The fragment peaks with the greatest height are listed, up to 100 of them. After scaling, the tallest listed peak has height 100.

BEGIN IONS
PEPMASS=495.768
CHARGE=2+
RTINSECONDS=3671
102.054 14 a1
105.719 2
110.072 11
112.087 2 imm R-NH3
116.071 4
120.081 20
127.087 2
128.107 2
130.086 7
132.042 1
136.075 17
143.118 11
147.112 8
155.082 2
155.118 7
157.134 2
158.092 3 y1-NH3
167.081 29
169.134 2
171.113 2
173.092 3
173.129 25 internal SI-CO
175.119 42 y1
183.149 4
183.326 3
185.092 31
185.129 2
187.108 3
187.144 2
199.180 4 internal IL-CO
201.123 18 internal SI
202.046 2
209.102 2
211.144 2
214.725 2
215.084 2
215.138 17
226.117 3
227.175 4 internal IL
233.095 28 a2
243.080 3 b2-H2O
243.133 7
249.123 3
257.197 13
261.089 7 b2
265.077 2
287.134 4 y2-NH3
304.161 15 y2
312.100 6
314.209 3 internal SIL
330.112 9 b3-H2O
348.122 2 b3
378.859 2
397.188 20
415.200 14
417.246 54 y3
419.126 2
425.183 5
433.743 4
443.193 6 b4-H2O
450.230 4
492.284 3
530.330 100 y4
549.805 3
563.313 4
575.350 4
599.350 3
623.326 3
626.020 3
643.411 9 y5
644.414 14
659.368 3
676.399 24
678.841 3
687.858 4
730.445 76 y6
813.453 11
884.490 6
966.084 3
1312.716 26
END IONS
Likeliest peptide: EMSILLER - high, 99%
PTMs: none
Molecular formula: C42H75N11O14S
Theoretical neutral mass: 989.5216 Da
Matched intensity: 52%
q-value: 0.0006
Protein's organism: Drosophila melanogaster
Stretches of unproven order: E1-M2
Probably co-isolated: IEFDVAHTSVLTR, charge 3, m/z 496.60; its peaks: 243.133 -> b2; 575.350 -> y5; 676.399 -> y6; 813.453 -> y7; 884.490 -> y8

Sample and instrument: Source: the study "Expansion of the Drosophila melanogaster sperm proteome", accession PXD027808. Taxonomy: Drosophila melanogaster. Sample conditions: strain: w1118; material: sperm from seminal vesicles; time: 7 days old; medium: cornmeal medium. The sample was digested using trypsin. Instrument used: Q Exactive.